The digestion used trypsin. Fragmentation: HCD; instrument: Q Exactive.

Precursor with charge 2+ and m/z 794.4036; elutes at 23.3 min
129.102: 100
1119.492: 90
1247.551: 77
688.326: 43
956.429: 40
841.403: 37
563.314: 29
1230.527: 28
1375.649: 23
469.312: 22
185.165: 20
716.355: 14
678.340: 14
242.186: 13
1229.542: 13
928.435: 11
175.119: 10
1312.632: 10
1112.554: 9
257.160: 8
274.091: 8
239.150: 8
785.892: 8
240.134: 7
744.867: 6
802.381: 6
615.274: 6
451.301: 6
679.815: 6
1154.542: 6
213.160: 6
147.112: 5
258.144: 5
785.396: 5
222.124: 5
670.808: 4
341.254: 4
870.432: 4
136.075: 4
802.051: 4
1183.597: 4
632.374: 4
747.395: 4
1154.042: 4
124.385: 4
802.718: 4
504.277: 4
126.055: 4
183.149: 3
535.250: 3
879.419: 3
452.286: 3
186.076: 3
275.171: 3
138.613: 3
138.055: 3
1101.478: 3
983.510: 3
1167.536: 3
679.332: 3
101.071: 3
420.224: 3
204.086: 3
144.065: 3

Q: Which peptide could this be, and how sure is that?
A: VLKQYDYDSSTIR (99%)

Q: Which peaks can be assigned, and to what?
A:
y1 +R: 175.119
y5: 563.314
y6 +D: 678.340
y7 +Y: 841.403
y8 +D: 956.429
y9 +Y: 1119.492
y10 +Q: 1247.551
y11 +K: 1375.649
y11++: 688.326
y12++ +L: 744.867
b2 +VL: 213.160
b3 +K: 341.254
b4 +Q: 469.312
b5 +Y: 632.374
b6 +D: 747.395
y9-H2O: 1101.478
y10-H2O: 1229.542
y10-NH3: 1230.527
y10-H2O++: 615.274
y11-NH3++: 679.815
b4-H2O: 451.301
b4-NH3: 452.286
a2: 185.165
precursor-H2O++: 785.396
precursor-NH3++: 785.892
internal LK: 242.186
internal KQ: 257.160
internal KQY: 420.224
internal KQYD: 535.250
immonium Q: 101.071
immonium Y: 136.075

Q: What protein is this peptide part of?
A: Protein Niban 1 (NIBAN1, Q9BZQ8), residues 480 to 492.

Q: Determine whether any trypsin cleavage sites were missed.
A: Yes, 1: after K3.

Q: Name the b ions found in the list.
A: b2, b3, b4, b5 and b6.

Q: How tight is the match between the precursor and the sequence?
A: The theoretical m/z is 794.4043, which gives an error of -0.9 ppm.